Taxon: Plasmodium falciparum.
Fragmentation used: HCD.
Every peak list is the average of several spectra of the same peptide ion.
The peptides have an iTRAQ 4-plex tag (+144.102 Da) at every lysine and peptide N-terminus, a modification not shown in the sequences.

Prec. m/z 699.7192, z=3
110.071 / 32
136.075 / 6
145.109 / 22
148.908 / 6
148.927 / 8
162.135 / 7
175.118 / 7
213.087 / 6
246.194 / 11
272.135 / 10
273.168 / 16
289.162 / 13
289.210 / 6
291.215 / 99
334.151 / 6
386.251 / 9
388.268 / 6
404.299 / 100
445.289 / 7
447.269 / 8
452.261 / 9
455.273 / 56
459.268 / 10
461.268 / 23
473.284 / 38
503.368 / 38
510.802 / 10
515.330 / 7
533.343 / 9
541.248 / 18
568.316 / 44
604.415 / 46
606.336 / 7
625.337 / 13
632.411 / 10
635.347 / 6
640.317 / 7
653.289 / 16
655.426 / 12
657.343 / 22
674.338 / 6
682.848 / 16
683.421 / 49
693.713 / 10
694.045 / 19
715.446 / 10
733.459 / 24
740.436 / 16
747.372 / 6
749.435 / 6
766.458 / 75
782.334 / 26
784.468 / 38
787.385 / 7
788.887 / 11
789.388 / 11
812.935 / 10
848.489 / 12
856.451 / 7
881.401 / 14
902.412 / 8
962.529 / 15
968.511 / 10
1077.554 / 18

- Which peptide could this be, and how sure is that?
  QLSPLTHVDNDETVIK
ID confidence: 99%
Other contenders: none found

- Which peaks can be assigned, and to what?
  [(110.071, "imm(H)"), (145.109, "tag ion"), (273.168, "b1"), (291.215, "y1"), (386.251, "b2"), (404.299, "y2"), (445.289, "a3"), (452.261, "b7-H2O++"), (455.273, "b3-H2O"), (461.268, "b7++"), (473.284, "b3"), (503.368, "y3"), (510.802, "b8++"), (568.316, "b9++"), (604.415, "y4"), (625.337, "b10++"), (655.426, "a5"), (657.343, "y10++"), (674.338, "b11-NH3++"), (682.848, "b11++"), (683.421, "b5"), (693.713, "prec-H2O+++"), (694.045, "prec-NH3+++"), (715.446, "y5-H2O"), (733.459, "y5"), (747.372, "b12++"), (766.458, "b6-H2O"), (784.468, "b6"), (788.887, "b13-H2O++"), (789.388, "b13-NH3++"), (812.935, "y13++"), (848.489, "y6"), (856.451, "y14++"), (962.529, "y7"), (1077.554, "y8")]

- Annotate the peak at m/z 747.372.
  The peak at m/z 747.372 is assigned to b12++, which represents the first 12 residues (QLSPLTHVDNDE), charge 2+.

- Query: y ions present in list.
  y1, y2, y3, y4, y5, y6, y7, y8, y10, y13 and y14.